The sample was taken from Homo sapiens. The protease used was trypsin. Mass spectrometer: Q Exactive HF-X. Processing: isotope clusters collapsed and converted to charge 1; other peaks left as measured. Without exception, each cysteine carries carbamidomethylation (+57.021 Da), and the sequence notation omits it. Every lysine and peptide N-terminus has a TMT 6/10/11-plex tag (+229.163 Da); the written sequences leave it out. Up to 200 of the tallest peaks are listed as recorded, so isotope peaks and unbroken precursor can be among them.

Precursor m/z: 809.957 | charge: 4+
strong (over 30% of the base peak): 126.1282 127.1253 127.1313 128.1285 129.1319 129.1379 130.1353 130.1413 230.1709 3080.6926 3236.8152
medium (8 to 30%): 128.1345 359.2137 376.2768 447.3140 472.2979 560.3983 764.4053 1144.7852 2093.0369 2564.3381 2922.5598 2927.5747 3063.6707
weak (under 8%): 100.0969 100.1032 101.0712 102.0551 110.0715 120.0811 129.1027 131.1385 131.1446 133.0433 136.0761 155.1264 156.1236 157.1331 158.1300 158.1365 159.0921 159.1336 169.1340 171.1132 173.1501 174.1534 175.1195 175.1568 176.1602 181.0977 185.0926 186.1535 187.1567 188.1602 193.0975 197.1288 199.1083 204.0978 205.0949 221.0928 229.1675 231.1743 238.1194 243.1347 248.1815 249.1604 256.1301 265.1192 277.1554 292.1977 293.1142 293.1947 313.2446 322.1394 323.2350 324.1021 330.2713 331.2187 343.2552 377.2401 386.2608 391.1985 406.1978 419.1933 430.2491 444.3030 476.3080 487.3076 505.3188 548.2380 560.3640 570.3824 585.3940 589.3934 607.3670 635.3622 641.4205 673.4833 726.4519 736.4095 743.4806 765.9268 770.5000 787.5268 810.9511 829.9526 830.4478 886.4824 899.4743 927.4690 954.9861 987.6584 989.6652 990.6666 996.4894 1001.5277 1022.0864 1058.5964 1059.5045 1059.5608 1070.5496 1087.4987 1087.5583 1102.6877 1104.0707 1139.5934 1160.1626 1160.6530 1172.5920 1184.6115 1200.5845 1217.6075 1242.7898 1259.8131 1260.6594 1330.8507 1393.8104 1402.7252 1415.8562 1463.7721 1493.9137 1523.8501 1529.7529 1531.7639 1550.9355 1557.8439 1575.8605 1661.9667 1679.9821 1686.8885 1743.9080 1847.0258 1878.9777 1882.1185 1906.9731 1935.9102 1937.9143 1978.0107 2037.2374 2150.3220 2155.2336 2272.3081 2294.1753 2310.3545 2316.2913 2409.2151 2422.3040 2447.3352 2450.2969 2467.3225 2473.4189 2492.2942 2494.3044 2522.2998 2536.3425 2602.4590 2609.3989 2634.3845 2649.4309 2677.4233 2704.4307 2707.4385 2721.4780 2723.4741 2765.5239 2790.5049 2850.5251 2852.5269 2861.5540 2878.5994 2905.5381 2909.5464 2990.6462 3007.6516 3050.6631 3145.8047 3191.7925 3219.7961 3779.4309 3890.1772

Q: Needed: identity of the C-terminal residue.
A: K, that is, lysine.

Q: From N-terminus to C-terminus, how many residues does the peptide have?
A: A total of 19 residues.

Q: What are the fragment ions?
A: p (3236.8152), reporter ion (129.1319), reporter ion (127.1313), reporter ion (128.1285), reporter ion (127.1253), reporter ion (126.1282), reporter ion (130.1413), tag ion (230.1709), reporter ion (129.1379), reporter ion (130.1353), y6 (1144.7852), reporter ion (128.1345), b1 (359.2137), y2 (447.3140), y1 (376.2768), b13 (2093.0369), b4 (764.4053), b2 (472.2979), y3 (560.3983), b15 (2564.3381), y10 (1550.9355), b16 (2677.4233), a16 (2649.4309), a1 (331.2187), y17 (2765.5239), b8 (1557.8439), b3 (635.3622), imm. Y (136.0761), y18 (2878.5994), b9 (1686.8885), y12 (2037.2374), y15 (2473.4189), b17 (2790.5049), b5 (927.4690), y11 (1679.9821), y4 (673.4833), tag ion M+1 (231.1743), b6 (1087.4987), y5 (787.5268), imm. C(cam) (133.0433), a2 (444.3030), b10 (1743.9080), y8 (1330.8507), y13 (2150.3220), y16 (2602.4590), reporter ion (131.1385), b18 (2861.5540), y7 (1259.8131), a15 (2536.3425), b14 (2450.2969), reporter ion (131.1446), y14 (2310.3545), b7 (1200.5845), a11 (1878.9777), a4 (736.4095), a3 (607.3670), b11 (1906.9731), y11-H2O (1661.9667), b12 (1978.0107), y9 (1493.9137), a6 (1059.5045), a5 (899.4743), imm. E (102.0551), a14 (2422.3040), y5-NH3 (770.5000), internal LYE (406.1978), internal KNL (585.3940), y7-NH3 (1242.7898), a7 (1172.5920)

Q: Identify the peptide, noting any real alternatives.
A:
- ELYEYCIKEGYADKNLIAK [99%]

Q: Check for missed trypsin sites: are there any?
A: Number missed: 2, directly after K8 and K14.

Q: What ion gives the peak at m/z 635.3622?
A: The ion at m/z 635.3622 is b3, corresponding to the first 3 residues (ELY), charge 1+.

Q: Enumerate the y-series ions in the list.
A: y1, y2, y3, y4, y5, y6, y7, y8, y9, y10, y11, y12, y13, y14, y15, y16, y17 and y18.

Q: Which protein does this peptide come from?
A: Protein BUD31 homolog (BUD31, P41223), residues 73 to 91.